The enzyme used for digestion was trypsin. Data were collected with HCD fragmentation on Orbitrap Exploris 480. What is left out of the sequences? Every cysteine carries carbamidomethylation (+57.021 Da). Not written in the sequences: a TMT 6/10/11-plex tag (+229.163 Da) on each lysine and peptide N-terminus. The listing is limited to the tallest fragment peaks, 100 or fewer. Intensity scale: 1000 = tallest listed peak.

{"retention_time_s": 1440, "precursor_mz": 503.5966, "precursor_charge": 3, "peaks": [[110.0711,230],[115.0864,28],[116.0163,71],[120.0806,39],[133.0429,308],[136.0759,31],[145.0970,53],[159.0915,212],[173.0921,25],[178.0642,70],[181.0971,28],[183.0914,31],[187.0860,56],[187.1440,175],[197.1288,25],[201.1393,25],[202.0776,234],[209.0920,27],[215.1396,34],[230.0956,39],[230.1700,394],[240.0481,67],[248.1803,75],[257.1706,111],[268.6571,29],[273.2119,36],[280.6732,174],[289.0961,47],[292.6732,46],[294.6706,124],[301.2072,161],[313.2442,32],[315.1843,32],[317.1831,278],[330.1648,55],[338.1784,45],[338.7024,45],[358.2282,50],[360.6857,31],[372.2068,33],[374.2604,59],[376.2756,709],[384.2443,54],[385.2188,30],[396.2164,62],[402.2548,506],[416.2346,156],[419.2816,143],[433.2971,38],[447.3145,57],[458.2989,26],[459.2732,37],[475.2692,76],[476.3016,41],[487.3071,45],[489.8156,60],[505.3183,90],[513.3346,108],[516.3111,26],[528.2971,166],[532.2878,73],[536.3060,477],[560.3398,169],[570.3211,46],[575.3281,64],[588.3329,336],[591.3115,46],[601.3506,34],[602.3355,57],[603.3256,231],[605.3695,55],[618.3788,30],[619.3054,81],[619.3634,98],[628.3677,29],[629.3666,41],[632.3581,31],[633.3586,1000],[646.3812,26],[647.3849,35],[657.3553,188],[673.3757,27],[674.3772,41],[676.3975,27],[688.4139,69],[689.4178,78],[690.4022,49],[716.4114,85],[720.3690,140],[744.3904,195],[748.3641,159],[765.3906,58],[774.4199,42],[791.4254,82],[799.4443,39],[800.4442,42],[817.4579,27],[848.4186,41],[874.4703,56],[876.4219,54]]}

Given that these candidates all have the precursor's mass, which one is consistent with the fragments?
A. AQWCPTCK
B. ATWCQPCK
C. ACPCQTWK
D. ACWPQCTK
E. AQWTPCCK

The peptide is ATWCQPCK (B).

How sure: 0.99
Ions assigned: 133.0429 -> C(cam) immonium | 159.0915 -> W immonium | 230.1700 -> cleaved tag | 268.6571 -> y(2)++ | 273.2119 -> a(1) | 289.0961 -> internal CQ | 301.2072 -> b(1) | 317.1831 -> y(3)++ | 374.2604 -> a(2) | 376.2756 -> y(1) | 384.2443 -> b(2)-H2O | 402.2548 -> b(2) | 536.3060 -> y(2) | 560.3398 -> a(3) | 570.3211 -> b(3)-H2O | 588.3329 -> b(3) | 633.3586 -> y(3) | 720.3690 -> a(4) | 744.3904 -> y(4)-NH3 | 748.3641 -> b(4) | 876.4219 -> b(5)